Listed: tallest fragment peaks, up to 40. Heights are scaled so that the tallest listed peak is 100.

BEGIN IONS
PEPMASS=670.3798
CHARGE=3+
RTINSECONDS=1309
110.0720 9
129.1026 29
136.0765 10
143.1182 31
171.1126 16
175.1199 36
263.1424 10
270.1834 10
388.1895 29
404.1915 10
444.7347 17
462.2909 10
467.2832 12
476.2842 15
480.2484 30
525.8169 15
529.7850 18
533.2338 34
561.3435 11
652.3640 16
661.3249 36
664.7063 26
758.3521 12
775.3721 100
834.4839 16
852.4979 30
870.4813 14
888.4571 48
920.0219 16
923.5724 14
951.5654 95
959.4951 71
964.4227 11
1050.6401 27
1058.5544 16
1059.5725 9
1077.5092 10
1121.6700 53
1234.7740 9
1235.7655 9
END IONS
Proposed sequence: GIVLREPSVVAINKENS[Formyl]R [high, 85%]
Theoretical neutral mass: 2008.1065 Da
Precursor error: +5.5 ppm
Explained intensity: 87%
Cleavages seen: 11 of 17
Source protein: Cell shape-determining protein MreB (mreB, A0A6N7ITT3)
Residues: 25-42
Measured neutral mass: 2008.118 Da
Stretches of unproven order: G1-I2, L4-S8, N16-S17
Labelled peaks: a2 (143.1182), b2 (171.1126), y1 (175.1199), b3 (270.1834), y6++ (388.1895), y3 (404.1915), y7++ (444.7347), b9-H2O++ (467.2832), b9++ (476.2842), y8++ (480.2484), b10++ (525.8169), y9++ (529.7850), y4 (533.2338), b11++ (561.3435), y5 (661.3249), p-NH3+++ (664.7063), y6-NH3 (758.3521), y6 (775.3721), b8-H2O (834.4839), b8 (852.4979), y15++ (870.4813), y7 (888.4571), y16++ (920.0219), a9 (923.5724), b9 (951.5654), y8 (959.4951), b10 (1050.6401), y9 (1058.5544), b11 (1121.6700), b12 (1234.7740)

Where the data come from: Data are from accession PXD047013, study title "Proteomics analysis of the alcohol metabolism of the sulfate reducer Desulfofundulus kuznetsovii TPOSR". The biological material was derived from Desulfofundulus sp. TPOSR. Protein cleavage by trypsin. Instrument: Orbitrap Exploris 480 (fragmentation by HCD).